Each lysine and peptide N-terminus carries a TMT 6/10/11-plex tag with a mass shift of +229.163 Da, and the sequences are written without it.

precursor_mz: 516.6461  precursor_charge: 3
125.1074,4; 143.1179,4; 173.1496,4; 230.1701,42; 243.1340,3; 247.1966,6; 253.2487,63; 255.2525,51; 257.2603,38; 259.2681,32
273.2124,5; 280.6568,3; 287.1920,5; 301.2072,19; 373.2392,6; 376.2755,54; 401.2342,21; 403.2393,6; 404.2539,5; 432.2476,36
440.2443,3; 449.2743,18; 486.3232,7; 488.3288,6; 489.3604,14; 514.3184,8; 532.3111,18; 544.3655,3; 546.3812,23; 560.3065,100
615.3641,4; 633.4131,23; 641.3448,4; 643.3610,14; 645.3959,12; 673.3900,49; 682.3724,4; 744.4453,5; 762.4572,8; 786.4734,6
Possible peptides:
- AMQLLESGLK (firm)
Modified residues: only the fixed ones
Formula: C63[13C]8H124N14[15N]2O19S
Calculated monoisotopic mass: 1546.9158 Da
Mass error: +0.4 ppm
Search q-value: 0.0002
Observed mass: 1546.916 Da
Peak annotations: 230.17 = whole tag; 243.13 = internal LE; 273.21 = a1; 301.21 = b1; 376.28 = y1; 404.25 = a2; 432.25 = b2; 489.36 = y2; 532.31 = a3; 546.38 = y3; 560.31 = b3; 615.36 = y9-H2O 2+; 633.41 = y4; 645.40 = a4; 673.39 = b4; 744.45 = y5-H2O; 762.46 = y5; 786.47 = b5

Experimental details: Sample source (organism): Lathyrus oleraceus subsp. oleraceus. Conditions of this sample: material: seed protein isolate. Peptides were produced with trypsin as the protease. These spectra were measured on Q Exactive.